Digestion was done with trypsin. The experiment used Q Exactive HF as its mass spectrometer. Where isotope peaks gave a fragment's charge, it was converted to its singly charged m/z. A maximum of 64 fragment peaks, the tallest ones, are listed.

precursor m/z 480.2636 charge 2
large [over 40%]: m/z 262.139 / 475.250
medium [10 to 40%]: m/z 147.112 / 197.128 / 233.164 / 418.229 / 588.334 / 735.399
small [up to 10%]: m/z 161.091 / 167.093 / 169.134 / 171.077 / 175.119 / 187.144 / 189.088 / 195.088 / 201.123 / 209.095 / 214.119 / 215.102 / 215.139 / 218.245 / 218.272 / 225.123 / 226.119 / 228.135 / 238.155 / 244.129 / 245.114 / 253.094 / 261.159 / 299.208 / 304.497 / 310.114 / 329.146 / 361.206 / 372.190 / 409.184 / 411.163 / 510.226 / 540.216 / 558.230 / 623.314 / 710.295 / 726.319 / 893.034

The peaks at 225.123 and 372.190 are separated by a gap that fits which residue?
A residue mass of 147.068, that of phenylalanine (F), matches the observed gap of 147.067.

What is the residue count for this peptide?
9 amino acid residues.

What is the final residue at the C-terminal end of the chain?
Residue: lysine (K).

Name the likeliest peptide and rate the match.
[Gln->pyro-Glu]-QIFLGGVDK (near certain)

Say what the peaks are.
147.112: y1, 262.139: y2, 361.206: y3, 418.229: y4, 475.250: y5, 588.334: y6, 735.399: y7, 225.123: b2, 372.190: b3, 244.129: y2-H2O, 245.114: y2-NH3, 197.128: a2, 214.119: GGV internal, 215.102: VD internal, 228.135: LGG internal, 233.164: IF-CO internal, 261.159: IF internal, 329.146: GGVD internal

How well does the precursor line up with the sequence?
m/z (calc) = 480.2635; error = +0.3 ppm.

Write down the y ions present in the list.
y1, y2, y3, y4, y5, y6 and y7.

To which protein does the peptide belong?
ADP/ATP translocase 2 (SLC25A5, P05141), residues 97 to 105; it is shared, with other genes numbering 1.